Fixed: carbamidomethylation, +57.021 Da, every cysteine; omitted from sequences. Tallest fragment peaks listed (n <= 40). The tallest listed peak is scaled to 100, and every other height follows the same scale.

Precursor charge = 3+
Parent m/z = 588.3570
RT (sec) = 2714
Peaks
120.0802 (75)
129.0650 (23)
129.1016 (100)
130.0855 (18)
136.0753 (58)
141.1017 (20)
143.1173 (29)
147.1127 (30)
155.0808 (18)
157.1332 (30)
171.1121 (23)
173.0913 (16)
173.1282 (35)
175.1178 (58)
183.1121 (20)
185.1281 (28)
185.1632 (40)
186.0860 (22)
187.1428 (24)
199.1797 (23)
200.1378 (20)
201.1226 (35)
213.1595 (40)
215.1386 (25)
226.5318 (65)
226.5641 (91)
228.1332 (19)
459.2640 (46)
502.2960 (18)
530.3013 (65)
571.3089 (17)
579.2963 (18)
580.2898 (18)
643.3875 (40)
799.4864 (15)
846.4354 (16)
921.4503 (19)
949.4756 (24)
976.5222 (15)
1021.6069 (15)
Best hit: VLLKPASPGTGVIAGGAVR (fairly high)
Theoretical neutral mass: 1762.0465 Da; Precursor mass error: +1.5 ppm; Intensity explained: 30%; Backbone bonds with an ion: 8 of 18; Neutral mass: 1762.049 Da
Explained peaks:
mz,ion
175.12,y1
185.16,a2
186.09,int(AGG)
213.16,b2
228.13,int(GAV)
459.26,y5
502.30,b11-H2O++
530.30,y6
571.31,y13++
643.39,y7
799.49,y9
1021.61,b11

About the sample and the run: Conditions of this sample: material: tomb wall material. Cleavage enzyme: trypsin. Instrument and fragmentation method: Orbitrap Exploris 480, HCD.